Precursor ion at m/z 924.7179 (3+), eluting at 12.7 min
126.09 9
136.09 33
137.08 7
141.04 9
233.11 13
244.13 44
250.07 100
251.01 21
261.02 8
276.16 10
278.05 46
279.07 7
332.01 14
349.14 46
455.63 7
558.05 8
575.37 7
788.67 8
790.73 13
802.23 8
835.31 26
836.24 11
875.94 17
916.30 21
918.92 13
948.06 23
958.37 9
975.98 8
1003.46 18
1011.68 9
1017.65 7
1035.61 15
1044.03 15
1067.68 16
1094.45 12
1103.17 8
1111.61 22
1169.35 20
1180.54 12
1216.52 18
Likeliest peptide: NYASDAQQTTNHM[Oxidation]NC[Carbamidomethyl]NAGGYNAEPK
Confidence: 90%
Other possibilities: nothing close
Mods: oxidation on M13 and carbamidomethylation on C15
Calculated monoisotopic mass: 2771.1300 Da
Precursor error: +0.7 ppm
Matched intensity: 63%
Bonds covered: 9 of 24
Taxon: Drosophila melanogaster
Precursor neutral mass: 2771.132 Da
Order not shown by the fragments: N1-Y2, A6-Q7, T9-N14, C15-A17, G18-E23, P24-K25
Fragment matches: a2 at 250.07 | b3 at 349.14 | b2 at 278.05 | y2 at 244.13 | imm. Y at 136.09 | y8 at 835.31 | y17++ at 948.06 | y20++ at 1111.61 | y21++ at 1169.35 | b3-NH3 at 332.01 | precursor-H2O+++ at 918.92 | y11 at 1180.54 | y8 13C at 836.24 | b5++ at 276.16 | y18++ at 1011.68 | b2-NH3 at 261.02 | y20-NH3++ at 1103.17 | b19-H2O++ at 1017.65

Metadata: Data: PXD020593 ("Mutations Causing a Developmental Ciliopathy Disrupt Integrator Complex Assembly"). The study covers Drosophila melanogaster and Homo sapiens. Sample details: strain: S2. The sample was digested using trypsin. MS/MS acquired on Orbitrap Fusion. Fragment m/z values are accurate only to about 0.5.